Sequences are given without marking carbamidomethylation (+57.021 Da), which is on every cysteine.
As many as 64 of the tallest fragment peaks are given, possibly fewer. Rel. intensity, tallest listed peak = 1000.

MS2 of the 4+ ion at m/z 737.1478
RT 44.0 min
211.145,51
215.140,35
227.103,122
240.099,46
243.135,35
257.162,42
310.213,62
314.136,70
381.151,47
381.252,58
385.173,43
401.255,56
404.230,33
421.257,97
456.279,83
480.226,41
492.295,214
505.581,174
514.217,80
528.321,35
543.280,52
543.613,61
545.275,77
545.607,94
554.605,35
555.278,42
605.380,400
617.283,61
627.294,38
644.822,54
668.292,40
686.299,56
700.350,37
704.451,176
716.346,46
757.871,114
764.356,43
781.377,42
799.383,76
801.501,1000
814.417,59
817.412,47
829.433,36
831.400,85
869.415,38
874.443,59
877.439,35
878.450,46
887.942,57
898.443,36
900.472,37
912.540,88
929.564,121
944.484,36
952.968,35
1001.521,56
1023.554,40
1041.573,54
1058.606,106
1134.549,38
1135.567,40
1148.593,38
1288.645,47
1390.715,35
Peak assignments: 421.257: y3 +FVR; 492.295: y4 +A; 605.380: y5 +L; 704.451: y6 +V; 801.501: y7 +P; 401.255: y7 2+; 929.564: y8 +Q; 1058.606: y9 +E; 211.145: b2 +IP; 627.294: b6; 799.383: b8 +TA; 1148.593: b11 +LVH; 814.417: b16 2+; 543.280: b16 3+; 887.942: b17 2+ +F; 944.484: b18 2+ +L; 257.162: y2-NH3; 404.230: y3-NH3; 912.540: y8-NH3; 1041.573: y9-NH3; 781.377: b8-H2O; 215.140: int LE-CO; 227.103: int PE; 243.135: int LE; 310.213: int PVL; 314.136: int PES; 381.151: int GHAD; 381.252: int PVLA; 385.173: int PESA; 514.217: int PESAE; 528.321: int PVLAF; 543.613: b16 3+ isotope
Candidate: IPESAETALVHVGHADFLEQPVLAFVR
Match confidence: very strong, 99%
Molecular formula: C135H209N35O39; Bonds covered: 13 of 26; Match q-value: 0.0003; Taxon: Cavia porcellus; Neutral mass: 2944.562 Da

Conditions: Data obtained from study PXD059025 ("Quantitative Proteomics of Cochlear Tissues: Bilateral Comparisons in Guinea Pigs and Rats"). The study's record names Rattus norvegicus and Cavia porcellus. Conditions of this sample: run type: fraction series; material: cochlea (whole tissue); health: healthy; extract: SDS-PAGE in-gel trypsin digest; fraction: gel slice 2. The digesting enzyme was trypsin. Which instrument and fragmentation? Q Exactive and HCD.